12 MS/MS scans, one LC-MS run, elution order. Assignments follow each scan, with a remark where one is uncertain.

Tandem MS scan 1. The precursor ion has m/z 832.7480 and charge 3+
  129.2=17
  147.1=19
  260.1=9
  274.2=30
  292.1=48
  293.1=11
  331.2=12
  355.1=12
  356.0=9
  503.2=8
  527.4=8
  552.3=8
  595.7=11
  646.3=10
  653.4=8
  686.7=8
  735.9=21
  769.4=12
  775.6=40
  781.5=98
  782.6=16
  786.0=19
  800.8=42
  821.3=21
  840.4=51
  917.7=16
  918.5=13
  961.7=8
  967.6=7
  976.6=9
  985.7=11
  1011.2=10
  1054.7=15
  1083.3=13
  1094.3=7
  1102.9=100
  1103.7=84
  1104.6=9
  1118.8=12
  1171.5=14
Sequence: no confident match

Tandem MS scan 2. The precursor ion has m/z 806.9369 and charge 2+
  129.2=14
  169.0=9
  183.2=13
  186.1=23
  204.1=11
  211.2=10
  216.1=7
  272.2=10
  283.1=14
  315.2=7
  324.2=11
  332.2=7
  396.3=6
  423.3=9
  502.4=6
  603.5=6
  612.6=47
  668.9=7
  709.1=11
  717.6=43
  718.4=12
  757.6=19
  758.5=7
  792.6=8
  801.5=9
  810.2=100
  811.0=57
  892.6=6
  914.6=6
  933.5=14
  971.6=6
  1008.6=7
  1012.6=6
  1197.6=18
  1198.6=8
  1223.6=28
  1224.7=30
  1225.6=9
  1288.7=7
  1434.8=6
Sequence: not identified

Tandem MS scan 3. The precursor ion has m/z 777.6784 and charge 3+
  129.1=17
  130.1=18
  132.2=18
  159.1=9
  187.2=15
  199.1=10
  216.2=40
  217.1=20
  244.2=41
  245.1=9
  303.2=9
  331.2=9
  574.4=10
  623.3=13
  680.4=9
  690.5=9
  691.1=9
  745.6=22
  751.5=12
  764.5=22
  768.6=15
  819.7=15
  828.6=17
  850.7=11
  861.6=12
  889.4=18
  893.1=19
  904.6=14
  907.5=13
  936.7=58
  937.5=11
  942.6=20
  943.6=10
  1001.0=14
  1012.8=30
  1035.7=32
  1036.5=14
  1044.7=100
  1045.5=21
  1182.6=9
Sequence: GWSESEQSEEFGGGIATM[Oxidation]ERK - 99%
Chemical formula: C97H147N27O38S
Theoretical neutral mass: 2330.0121 Da
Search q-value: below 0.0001
Protein match: LIM domain and actin-binding protein 1 (Lima1, Q9ERG0)
Labelled peaks: {"y19++": 1044.7, "y17++": 936.7, "b2+": 244.2, "a2+": 216.2, "y10+": 1035.7, "y14++": 764.5, "y16++": 893.1, "y1-NH3+": 130.1, "y15++": 828.6, "y1-H2O+": 129.1, "y18++": 1001.0, "y10+ isotope": 1036.5, "y6+": 751.5, "y11+": 1182.6, "b3+": 331.2, "y2+": 303.2, "W immonium": 159.1, "y5+": 680.4}

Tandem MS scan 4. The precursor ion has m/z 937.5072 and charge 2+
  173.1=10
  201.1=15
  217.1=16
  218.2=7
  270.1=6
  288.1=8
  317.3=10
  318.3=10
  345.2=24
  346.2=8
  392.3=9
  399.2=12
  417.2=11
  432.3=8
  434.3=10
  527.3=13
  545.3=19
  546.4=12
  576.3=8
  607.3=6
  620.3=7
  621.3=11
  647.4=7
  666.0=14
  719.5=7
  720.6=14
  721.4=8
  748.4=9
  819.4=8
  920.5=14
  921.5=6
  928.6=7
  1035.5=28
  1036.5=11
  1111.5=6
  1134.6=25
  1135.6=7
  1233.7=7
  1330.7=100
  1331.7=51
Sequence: none found

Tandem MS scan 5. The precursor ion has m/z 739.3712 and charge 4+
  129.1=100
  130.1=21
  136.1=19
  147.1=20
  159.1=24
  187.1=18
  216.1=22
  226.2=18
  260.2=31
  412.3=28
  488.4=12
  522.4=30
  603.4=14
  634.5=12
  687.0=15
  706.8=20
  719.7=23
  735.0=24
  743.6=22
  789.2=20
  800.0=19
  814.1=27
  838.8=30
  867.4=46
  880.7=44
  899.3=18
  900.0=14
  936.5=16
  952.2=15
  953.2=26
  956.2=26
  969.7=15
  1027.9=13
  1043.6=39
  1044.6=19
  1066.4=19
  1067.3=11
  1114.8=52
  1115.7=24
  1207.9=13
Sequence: not identified

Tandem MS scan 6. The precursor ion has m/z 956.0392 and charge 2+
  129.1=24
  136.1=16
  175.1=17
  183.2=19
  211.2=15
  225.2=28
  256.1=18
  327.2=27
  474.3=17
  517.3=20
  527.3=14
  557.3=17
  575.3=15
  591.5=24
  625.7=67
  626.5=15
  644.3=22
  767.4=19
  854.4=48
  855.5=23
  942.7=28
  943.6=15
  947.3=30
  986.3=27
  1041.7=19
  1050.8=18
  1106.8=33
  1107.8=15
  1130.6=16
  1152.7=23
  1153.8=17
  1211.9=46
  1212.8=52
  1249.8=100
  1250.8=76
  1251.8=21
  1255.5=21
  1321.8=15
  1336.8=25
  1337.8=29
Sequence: not identified

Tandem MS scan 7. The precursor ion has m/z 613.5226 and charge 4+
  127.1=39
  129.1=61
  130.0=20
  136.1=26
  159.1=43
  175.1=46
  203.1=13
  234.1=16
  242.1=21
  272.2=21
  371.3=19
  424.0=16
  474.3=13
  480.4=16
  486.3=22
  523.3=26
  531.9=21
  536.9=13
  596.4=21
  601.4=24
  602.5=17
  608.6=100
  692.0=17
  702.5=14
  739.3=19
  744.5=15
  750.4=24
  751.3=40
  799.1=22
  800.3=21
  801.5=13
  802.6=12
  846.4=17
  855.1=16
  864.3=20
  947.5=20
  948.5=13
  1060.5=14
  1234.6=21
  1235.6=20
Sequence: AMTWSHNDMWMLTADHGGYVK - 90%
Chemical formula: C108H155N29O31S3
Theoretical neutral mass: 2450.0606 Da
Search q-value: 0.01
Protein match: pre-mRNA 3' end processing protein WDR33 (Wdr33, Q8K4P0)
Labelled peaks: {"y1-H2O+": 129.1, "a2+": 175.1, "W immonium": 159.1, "Y immonium": 136.1, "y5+": 523.3, "y19+++": 750.4, "y11++": 596.4, "y9+": 947.5, "y8+": 846.4, "y8++": 424.0, "y10+": 1060.5, "y9+ isotope": 948.5, "b2+": 203.1, "y9++": 474.3}

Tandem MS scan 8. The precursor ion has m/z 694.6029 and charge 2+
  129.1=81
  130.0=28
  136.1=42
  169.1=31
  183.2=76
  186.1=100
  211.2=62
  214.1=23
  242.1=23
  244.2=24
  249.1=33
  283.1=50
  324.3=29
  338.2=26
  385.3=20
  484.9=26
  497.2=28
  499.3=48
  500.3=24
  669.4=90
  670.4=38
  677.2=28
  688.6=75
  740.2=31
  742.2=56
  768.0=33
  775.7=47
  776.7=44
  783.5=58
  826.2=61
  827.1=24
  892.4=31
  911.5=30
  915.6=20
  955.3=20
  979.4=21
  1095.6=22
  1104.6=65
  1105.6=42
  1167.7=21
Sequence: unassigned

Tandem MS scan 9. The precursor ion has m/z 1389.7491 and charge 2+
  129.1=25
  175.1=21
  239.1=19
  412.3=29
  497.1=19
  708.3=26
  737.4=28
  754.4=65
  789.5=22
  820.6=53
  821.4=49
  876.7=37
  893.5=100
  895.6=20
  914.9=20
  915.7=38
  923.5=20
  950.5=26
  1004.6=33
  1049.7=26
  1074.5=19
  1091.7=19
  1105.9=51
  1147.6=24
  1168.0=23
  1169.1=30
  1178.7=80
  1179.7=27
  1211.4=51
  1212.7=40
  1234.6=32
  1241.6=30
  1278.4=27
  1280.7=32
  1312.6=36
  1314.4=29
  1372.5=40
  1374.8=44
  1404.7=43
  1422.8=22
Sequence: KAVQGGAAAPVVGAVQPVPGMPPMPQAPR - 90%
Chemical formula: C123H204N36O33S2
Theoretical neutral mass: 2777.4833 Da
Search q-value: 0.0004
Protein match: U1 small nuclear ribonucleoprotein A (Snrpa, Q62189)
Labelled peaks: {"y8+": 893.5, "y11+": 1178.7, "b9+": 754.4, "y13+": 1374.8, "b16+": 1404.7, "b9-NH3+": 737.4, "y11+ isotope": 1179.7, "b12+": 1049.7, "b11+": 950.5, "y1+": 175.1, "y18++": 914.9}

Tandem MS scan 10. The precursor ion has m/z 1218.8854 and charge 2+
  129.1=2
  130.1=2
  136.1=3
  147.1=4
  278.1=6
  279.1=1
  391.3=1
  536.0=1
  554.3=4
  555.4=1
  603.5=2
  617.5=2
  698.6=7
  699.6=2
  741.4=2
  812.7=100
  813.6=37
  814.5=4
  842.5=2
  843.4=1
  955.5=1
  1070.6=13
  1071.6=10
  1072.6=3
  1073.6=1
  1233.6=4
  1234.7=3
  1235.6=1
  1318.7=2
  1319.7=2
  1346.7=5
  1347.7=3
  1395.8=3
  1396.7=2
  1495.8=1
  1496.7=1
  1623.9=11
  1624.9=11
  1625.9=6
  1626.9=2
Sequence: no reliable match

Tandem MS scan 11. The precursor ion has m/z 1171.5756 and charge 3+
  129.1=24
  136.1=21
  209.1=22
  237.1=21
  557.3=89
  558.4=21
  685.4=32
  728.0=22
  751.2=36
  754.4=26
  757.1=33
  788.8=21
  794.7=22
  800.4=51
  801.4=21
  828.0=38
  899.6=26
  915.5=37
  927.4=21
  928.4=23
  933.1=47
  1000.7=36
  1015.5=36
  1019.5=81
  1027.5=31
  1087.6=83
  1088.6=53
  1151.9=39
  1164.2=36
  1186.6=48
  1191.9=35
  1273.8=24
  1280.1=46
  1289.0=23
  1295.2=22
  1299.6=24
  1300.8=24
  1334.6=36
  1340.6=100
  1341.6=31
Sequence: [Gln->pyro-Glu]-QFEEPKGEVGWASQSQGLGSQLVSTVDGAPALEK - 90%
Chemical formula: C154H238N40O54
Theoretical neutral mass: 3511.7107 Da
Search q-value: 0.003
Protein match: Taperin (Tprn, A2AI08)
Labelled peaks: {"y5+": 557.3, "y11+": 1087.6, "y11+ isotope": 1088.6, "y8+": 800.4, "y12+": 1186.6, "b22++": 1164.2, "y10+": 1000.7, "y7+": 685.4, "b9+": 1027.5, "y9+": 899.6, "y13+": 1299.6, "y1-H2O+": 129.1, "b8+": 928.4, "y5+ isotope": 558.4, "y8+ isotope": 801.4}

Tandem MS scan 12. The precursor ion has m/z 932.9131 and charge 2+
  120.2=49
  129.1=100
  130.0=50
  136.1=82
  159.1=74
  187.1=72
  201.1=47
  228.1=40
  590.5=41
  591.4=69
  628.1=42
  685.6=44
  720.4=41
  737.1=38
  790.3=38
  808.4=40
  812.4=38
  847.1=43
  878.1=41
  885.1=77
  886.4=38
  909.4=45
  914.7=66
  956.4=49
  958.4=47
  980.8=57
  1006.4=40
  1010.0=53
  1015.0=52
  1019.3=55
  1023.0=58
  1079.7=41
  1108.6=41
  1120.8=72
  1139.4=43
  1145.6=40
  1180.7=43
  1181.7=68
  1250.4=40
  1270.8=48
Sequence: unidentified

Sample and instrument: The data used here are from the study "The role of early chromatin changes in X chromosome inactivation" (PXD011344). The sample under study is from Mus musculus. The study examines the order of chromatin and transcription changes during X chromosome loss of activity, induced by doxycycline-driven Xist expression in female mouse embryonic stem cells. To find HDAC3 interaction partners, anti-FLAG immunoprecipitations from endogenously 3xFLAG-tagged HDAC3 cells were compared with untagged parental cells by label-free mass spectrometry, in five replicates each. Sample details: strain: TX1072 female embryonic stem cell line or derived clone; material: embryonic stem cell nuclear extract; extract: anti-FLAG immunoprecipitation, on-bead digest. Proteins were cut into peptides with trypsin. Instrument: Orbitrap Fusion, HCD. Low-resolution MS/MS; allow 0.5 m/z on fragment masses.